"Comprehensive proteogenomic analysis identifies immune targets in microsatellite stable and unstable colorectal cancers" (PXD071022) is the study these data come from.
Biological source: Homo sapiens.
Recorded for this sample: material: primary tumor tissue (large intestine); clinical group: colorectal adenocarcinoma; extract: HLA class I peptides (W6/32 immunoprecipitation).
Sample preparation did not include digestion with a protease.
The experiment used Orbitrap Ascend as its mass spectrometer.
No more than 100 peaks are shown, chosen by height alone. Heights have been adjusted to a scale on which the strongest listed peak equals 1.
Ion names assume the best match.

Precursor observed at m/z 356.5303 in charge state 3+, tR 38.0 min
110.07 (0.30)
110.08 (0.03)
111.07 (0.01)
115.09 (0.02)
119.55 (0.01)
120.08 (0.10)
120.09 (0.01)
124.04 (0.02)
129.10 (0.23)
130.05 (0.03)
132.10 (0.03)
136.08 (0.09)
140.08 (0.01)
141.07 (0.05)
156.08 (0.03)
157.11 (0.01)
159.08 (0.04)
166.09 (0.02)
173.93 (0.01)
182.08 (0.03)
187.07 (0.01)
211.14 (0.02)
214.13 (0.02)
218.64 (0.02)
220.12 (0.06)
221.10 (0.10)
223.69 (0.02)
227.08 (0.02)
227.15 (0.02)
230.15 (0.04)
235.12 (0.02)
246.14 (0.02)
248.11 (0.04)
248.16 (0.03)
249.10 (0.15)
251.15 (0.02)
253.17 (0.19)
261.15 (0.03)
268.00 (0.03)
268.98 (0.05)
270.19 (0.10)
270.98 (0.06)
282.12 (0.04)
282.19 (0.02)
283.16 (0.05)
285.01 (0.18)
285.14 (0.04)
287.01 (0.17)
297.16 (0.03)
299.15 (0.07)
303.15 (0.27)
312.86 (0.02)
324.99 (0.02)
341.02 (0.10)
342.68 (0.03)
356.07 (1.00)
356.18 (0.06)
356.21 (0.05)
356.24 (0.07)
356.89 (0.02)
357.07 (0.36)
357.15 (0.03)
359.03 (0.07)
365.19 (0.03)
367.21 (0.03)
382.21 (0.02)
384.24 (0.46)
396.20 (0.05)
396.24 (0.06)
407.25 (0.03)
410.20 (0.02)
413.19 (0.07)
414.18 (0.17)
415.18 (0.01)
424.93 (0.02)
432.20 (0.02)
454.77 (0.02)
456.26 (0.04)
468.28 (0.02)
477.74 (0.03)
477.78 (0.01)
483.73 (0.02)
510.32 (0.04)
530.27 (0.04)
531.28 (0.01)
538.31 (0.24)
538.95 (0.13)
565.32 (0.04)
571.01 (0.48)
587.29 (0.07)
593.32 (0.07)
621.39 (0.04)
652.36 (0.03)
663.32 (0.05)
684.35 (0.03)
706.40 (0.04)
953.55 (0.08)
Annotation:
| m/z | ion |
|---|---|
| 166.09 | y1+ +F |
| 303.15 | y2+ +H |
| 530.27 | y4+ +VQ |
| 587.29 | y5+ +G |
| 684.35 | y6+ +P |
| 342.68 | y6++ |
| 477.74 | y8++ +RN |
| 270.19 | b2+ +IR |
| 384.24 | b3+ +N |
| 538.31 | b5+ +PG |
| 285.14 | y2-H2O+ |
| 413.19 | y3-H2O+ |
| 414.18 | y3-NH3+ |
| 253.17 | b2-NH3+ |
| 367.21 | b3-NH3+ |
| 261.15 | b5-NH3++ |
| 510.32 | a5+ |
| 365.19 | internal VQH |
| 110.07 | H immonium |
| 120.08 | F immonium |
| 111.07 | H immonium isotope |
| 415.18 | y3-NH3+ isotope |
| 531.28 | y4+ isotope |
Candidate: IRNPGVQHF (confidence 99%)
Chemical formula: C48H74N16O12; Error: +1.7 ppm; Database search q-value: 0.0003; Species: Homo sapiens; Stretches of unproven order: V6-Q7